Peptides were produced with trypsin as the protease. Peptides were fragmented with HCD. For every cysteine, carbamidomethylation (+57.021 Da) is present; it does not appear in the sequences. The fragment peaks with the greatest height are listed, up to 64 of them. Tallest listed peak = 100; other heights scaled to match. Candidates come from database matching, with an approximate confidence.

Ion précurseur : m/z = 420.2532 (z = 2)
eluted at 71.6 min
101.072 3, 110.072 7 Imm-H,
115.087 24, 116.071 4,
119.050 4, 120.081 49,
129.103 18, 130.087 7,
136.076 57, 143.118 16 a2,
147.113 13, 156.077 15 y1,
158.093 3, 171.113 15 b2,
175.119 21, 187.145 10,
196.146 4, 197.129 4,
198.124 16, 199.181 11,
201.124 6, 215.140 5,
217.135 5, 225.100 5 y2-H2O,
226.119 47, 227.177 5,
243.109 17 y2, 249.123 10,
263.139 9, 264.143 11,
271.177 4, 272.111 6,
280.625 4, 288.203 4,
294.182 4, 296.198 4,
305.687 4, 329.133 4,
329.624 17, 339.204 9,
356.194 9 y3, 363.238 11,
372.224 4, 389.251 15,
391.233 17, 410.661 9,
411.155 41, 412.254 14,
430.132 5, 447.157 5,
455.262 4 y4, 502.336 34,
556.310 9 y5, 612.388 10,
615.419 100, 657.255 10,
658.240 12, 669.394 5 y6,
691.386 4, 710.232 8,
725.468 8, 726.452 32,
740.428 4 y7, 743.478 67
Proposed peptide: VALTVLSH - 90%
Modified residues: none
Elemental formula: C38H66N10O11
Precursor mass error: +0.7 ppm
Share of listed intensity explained: 11%
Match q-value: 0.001
Specificity: one end was not made by the enzyme
Order taken from the database: none